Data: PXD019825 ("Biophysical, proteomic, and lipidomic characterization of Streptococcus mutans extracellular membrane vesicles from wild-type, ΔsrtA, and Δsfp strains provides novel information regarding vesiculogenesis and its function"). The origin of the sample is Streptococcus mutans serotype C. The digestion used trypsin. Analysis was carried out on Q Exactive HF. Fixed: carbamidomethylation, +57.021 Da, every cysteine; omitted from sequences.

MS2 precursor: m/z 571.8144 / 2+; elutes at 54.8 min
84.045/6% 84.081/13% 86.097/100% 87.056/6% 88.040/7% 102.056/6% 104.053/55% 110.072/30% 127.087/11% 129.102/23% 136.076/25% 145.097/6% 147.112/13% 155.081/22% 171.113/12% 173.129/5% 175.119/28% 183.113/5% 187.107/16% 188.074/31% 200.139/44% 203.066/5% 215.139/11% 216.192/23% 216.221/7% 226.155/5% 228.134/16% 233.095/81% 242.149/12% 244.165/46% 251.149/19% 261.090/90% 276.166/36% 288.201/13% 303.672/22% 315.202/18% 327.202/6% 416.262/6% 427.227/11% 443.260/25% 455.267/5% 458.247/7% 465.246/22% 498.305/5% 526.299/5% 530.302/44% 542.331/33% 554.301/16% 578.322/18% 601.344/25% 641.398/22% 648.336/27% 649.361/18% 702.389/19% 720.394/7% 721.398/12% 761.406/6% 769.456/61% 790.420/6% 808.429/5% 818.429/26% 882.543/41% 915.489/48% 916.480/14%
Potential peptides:
1. MELGAVVGAAPK (0.99)
PTMs: none; Molecular formula: C50H87N13O15S; Mass error: -2.0 ppm; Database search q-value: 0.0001; Measured neutral mass: 1141.614 Da; Order not fixed by the main ion series: M1-E2, G4-A5, G8-A9
Assigned peaks: imm(L/I) (86.10), b2 (261.09), a2 (233.10), y9 (769.46), imm(M) (104.05), y2 (244.17), y10 (882.54), y6 (542.33), y5 (443.26), y1-H2O (129.10), y7 (641.40), y3 (315.20), int(GAV) (228.13), imm(K-NH3) (84.08), y1 (147.11), int(LG) (171.11), int(LGA) (242.15), imm(E-H2O) (84.05), int(GAVV) (327.20), imm(E) (102.06), y2-H2O (226.16)
Further peaks fit a co-eluting peptide: DVIHLAASSDTANQLR (3+, m/z 570.96): y1 (175.12), y2 (288.20), y3 (416.26), b4 (465.25), y4 (530.30), y5 (601.34), y6 (702.39)